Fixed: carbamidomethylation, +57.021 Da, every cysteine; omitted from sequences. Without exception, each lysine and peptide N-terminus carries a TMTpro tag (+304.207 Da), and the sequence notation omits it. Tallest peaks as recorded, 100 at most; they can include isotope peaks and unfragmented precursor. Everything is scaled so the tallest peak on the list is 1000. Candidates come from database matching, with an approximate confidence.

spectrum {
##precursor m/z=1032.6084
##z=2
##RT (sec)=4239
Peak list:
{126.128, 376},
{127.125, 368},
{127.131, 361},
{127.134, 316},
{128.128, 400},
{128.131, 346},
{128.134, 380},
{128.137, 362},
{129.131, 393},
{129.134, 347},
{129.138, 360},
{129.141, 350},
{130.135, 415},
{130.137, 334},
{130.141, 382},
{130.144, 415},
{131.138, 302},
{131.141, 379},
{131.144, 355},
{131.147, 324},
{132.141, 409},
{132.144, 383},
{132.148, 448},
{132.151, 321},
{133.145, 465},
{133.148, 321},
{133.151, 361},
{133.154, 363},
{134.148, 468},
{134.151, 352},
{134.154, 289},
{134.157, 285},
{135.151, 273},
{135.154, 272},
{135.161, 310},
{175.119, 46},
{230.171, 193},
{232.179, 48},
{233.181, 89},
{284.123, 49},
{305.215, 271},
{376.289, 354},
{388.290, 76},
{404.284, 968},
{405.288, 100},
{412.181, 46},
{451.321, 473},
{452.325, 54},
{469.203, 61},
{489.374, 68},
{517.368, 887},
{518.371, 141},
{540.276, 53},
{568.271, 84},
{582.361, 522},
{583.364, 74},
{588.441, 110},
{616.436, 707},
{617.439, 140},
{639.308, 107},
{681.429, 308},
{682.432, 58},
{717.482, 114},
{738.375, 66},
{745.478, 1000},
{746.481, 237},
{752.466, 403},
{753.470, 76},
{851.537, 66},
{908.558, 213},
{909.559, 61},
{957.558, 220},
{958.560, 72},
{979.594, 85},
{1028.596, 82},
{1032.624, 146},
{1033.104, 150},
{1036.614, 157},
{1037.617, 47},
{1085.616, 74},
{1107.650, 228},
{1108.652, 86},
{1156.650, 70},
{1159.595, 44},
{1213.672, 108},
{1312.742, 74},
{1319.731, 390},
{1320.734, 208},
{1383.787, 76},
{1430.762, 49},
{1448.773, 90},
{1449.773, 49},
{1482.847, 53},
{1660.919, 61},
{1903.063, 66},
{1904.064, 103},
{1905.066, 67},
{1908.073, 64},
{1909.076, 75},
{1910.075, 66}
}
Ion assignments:
y1: 451.321
y2: 582.361
y3: 681.429
y4: 752.466
y5: 851.537
y6: 908.558
y7: 979.594
y8: 1036.614
y9: 1107.650
y11: 1319.731
y12: 1448.773
y14: 1660.919
b1: 404.284
b2: 517.368
b3: 616.436
b4: 745.478
b6: 957.558
b7: 1028.596
b8: 1085.616
b9: 1156.650
b10: 1213.672
b11: 1312.742
b12: 1383.787
b13: 1482.847
y12-18: 1430.762
a1: 376.289
a2: 489.374
a3: 588.441
a4: 717.482
int(PDA): 284.123
int(PDAGA): 412.181
int(PDAGAG): 469.203
cleaved tag: 305.215
reporter: 126.128
reporter: 127.125
reporter: 127.131
reporter: 127.134
reporter: 128.128
reporter: 128.131
reporter: 128.134
reporter: 128.137
reporter: 129.131
reporter: 129.134
reporter: 129.138
reporter: 129.141
reporter: 130.135
reporter: 130.137
reporter: 130.141
reporter: 130.144
reporter: 131.138
reporter: 131.141
reporter: 131.144
reporter: 131.147
reporter: 132.141
reporter: 132.144
reporter: 132.148
reporter: 132.151
reporter: 133.145
reporter: 133.148
reporter: 133.151
reporter: 133.154
reporter: 134.148
reporter: 134.151
reporter: 134.154
reporter: 134.157
reporter: 135.151
reporter: 135.154
reporter: 135.161
b1 13C: 405.288
y1 13C: 452.325
b2 13C: 518.371
y2 13C: 583.364
b3 13C: 617.439
y3 13C: 682.432
b4 13C: 746.481
y4 13C: 753.470
y6 13C: 909.559
b6 13C: 958.560
y8 13C: 1037.617
y9 13C: 1108.652
y11 13C: 1320.734
y12 13C: 1449.773
Best hit: VLVEPDAGAGVAVMK 99%
Modified residues: only the fixed ones | Chemical formula: C80[13C]14H160N18[15N]4O26S | Theoretical neutral mass: 2063.1946 Da | Share of listed intensity explained: 94% | Bond coverage: 13 of 14 | Species: Homo sapiens | Measured neutral mass: 2063.202 Da

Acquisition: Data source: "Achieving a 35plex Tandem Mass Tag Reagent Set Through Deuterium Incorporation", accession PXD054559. This sample is of Homo sapiens origin. The protease here was trypsin. Fragmentation mode: HCD.